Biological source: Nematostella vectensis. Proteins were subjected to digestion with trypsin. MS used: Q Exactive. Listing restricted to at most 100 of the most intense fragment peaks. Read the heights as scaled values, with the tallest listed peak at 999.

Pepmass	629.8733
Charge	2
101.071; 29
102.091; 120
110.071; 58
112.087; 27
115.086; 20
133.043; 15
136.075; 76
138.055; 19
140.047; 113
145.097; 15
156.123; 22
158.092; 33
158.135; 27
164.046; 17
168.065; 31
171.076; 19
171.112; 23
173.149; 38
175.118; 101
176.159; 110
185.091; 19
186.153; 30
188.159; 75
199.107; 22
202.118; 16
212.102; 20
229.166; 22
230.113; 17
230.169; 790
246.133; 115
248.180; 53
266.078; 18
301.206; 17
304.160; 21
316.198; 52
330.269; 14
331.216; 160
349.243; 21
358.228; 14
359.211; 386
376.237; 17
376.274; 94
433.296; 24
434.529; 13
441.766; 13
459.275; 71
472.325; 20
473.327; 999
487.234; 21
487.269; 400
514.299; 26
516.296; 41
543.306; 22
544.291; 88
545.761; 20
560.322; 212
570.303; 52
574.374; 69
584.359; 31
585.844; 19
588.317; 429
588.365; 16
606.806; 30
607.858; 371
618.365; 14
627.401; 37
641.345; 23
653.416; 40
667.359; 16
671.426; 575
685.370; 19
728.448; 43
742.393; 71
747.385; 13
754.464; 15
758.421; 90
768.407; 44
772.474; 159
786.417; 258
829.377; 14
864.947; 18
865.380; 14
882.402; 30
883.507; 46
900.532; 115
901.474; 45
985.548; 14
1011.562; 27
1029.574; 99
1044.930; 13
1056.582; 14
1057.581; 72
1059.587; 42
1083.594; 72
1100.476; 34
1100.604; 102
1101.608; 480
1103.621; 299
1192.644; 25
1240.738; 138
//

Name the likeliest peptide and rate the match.
(tmt)-EQTPTPK(tmt) (confidence 99%)

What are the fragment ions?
{"y2+": 473.327, "intact tag": 230.169, "y4+": 671.426, "b3+": 588.317, "b2+": 487.269, "b1+": 359.211, "b5+": 786.417, "a3+": 560.322, "a1+": 331.216, "y5+": 772.474, "y6+": 900.532, "y1+": 376.274, "a5+": 758.421, "a2+": 459.275, "y3+": 574.374, "b3-H2O+": 570.303, "y6-NH3+": 883.507, "b5-H2O+": 768.407, "y4-H2O+": 653.416, "imm Q": 101.071, "internal TP-CO": 171.112, "internal TP": 199.107, "internal QT-H2O": 212.102, "b4+": 685.370, "internal QT": 230.113, "internal QT-CO": 202.118, "b4-H2O+": 667.359, "y5-H2O+": 754.464, "y6-H2O++": 441.766}

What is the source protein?
HTH La-type RNA-binding domain-containing protein (NEMVEDRAFT_v1g175092, A7SWN4), residues 197 to 203.

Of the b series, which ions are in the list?
b1, b2, b3, b4 and b5.

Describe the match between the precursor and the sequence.
By calculation the m/z is 629.8740, which means an error of -1.1 ppm.